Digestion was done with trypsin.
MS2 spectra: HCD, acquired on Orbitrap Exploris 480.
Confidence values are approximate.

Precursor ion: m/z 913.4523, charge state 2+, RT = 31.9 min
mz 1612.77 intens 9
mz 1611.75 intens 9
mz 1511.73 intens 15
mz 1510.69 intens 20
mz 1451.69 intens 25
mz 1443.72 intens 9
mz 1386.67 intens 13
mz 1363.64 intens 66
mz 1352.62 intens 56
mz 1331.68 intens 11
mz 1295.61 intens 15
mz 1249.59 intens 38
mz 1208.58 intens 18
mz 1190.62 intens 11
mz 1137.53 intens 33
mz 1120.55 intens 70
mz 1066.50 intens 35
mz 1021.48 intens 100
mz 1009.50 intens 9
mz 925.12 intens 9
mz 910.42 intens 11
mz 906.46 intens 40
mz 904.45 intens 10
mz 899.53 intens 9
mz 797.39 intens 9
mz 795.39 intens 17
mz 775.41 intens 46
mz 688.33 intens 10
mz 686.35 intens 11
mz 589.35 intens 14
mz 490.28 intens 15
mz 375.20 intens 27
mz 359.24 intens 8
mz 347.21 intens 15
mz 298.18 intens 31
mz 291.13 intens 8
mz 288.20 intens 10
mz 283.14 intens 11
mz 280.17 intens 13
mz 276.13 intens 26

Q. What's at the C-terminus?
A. Arginine, written R.

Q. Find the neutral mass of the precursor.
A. Computed: 1824.890 Da. Method: (m/z − 1.00728) × 2.

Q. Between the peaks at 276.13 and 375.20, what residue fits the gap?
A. The two peaks differ by 99.07; this matches valine (V), residue mass 99.07.

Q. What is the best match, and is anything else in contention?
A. GAFVVGSAAGVDFVMGDAR (prob. 99%)

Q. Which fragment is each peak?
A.
276.13  b3
347.21  a4
375.20  b4
795.39  y7
904.45  precursor-H2O^2
910.42  y8
1009.50  y9
1066.50  y10
1137.53  y11
1208.58  y12
1295.61  y13
1352.62  y14
1451.69  y15

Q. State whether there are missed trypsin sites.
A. Missed cleavages: none.

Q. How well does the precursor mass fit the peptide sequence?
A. Error in ppm: +3.9 (calculated m/z 913.4487).

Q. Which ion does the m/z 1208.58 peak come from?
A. Ion: y12. m/z: 1208.58. Corresponds to the last 12 residues (AAGVDFVMGDAR), charge 1+.